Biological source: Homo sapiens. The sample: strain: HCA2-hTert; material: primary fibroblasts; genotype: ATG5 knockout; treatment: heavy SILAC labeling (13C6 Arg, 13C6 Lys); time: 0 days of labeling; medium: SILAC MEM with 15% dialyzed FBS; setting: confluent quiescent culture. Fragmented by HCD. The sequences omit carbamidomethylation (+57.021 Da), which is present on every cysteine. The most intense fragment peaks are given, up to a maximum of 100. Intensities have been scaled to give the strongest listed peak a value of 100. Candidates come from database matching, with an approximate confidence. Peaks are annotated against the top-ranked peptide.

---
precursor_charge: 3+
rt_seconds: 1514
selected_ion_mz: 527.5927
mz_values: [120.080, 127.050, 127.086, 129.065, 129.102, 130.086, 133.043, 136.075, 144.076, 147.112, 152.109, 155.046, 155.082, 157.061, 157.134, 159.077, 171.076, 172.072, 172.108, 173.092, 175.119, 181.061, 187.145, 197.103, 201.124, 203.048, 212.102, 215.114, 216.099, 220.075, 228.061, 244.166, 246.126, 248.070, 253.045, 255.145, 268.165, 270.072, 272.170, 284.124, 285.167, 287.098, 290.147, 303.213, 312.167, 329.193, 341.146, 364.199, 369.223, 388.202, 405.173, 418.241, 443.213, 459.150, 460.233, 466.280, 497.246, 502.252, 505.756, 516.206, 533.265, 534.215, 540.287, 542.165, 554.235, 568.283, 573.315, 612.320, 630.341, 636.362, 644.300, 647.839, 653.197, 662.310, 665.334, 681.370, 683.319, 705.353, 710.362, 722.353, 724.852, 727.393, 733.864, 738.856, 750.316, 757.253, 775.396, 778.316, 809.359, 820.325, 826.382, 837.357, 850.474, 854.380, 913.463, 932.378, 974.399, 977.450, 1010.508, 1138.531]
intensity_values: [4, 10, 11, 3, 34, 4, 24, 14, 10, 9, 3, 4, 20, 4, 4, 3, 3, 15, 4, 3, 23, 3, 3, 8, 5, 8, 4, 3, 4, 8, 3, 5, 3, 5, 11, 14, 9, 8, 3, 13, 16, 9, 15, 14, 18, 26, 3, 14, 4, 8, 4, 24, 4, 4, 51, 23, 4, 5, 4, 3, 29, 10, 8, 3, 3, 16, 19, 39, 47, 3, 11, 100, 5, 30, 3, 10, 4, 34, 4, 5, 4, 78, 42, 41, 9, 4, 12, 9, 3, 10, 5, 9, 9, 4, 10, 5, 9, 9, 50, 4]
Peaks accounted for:
ion	m/z
y1	175.119
y2	272.170
y3	329.193
y4	460.233
y5	573.315
y6	630.341
y7	727.393
y7^2	364.199
y9	913.463
y10	1010.508
y10^2	505.756
y12^2	612.320
y13^2	647.839
y14^2	705.353
y15^2	733.864
b2	172.072
b3	287.098
b9	854.380
y2-NH3	255.145
y3-NH3	312.167
y4-NH3	443.213
y7-NH3	710.362
y10-NH3^2	497.246
y15-H2O^2	724.852
b2-NH3	155.046
b3-NH3	270.072
b6-NH3	554.235
b9-NH3	837.357
a2	144.076
a9	826.382
int(PG-CO)	127.086
int(AG)	129.065
int(PG)	155.082
int(PGL)	268.165
int(PGE)	284.124
int(AGR)	285.167
int(GEPG)	341.146
Sequences that fit: {"NGDAGRPGEPGLMGPR": "99%"}
Modified residues: none | Molecular formula: C64H105N23O22S | Theoretical neutral mass: 1579.7525 Da | Error: +2.4 ppm | Matched intensity: 57% | Precursor neutral mass: 1579.756 Da | Stretches of unproven order: G5-R6, G8-E9